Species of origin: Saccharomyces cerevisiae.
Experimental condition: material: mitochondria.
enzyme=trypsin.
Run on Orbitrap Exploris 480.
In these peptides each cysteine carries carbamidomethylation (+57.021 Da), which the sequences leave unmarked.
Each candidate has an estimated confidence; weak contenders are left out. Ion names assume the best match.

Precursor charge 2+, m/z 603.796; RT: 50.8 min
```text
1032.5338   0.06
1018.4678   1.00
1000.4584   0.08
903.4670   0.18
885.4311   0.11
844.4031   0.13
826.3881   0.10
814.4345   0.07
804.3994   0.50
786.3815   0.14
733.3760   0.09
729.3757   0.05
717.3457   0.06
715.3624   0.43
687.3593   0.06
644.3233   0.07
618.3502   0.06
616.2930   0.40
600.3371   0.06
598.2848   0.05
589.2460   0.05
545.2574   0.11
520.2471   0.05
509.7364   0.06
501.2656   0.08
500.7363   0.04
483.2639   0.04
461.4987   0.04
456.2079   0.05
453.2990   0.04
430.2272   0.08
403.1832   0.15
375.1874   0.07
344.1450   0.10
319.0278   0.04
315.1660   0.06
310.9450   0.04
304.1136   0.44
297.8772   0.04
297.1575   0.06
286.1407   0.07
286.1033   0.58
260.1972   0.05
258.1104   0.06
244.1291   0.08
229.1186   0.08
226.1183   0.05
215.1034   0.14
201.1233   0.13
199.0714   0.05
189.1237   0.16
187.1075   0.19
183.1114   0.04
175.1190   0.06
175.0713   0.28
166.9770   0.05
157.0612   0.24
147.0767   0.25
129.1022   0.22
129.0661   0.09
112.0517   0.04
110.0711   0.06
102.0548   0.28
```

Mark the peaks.
189.12  y2+
618.35  y6+
733.38  y7+
804.40  y8+
903.47  y9+
1032.53  y10+
175.07  b2+
304.11  b3+
403.18  b4+
589.25  b6+
717.35  b7+
1018.47  b10+
509.74  b10++
286.14  y3-H2O+
600.34  y6-H2O+
715.36  y7-H2O+
157.06  b2-H2O+
286.10  b3-H2O+
456.21  b5-H2O+
885.43  b9-H2O+
1000.46  b10-H2O+
500.74  b10-H2O++
147.08  a2+
375.19  a4+
187.11  SV internal
201.12  EV-CO internal
215.10  VD internal
229.12  EV internal
244.13  DK internal
315.17  ADK internal
430.23  DKSV internal
102.05  imm E

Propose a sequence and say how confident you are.
SSEVADKSVDVA [almost certain]

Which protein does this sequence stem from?
Mitochondrial inner membrane i-AAA protease supercomplex subunit YME1 (YME1, P32795), residues 263 to 274.

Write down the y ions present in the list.
y2, y6, y7, y8, y9 and y10.

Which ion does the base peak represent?
The m/z 1018.4678 peak is b10+, meaning the first 10 residues (SSEVADKSVD), charge 1+.

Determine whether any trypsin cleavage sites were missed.
1, on the C-terminal side of K7.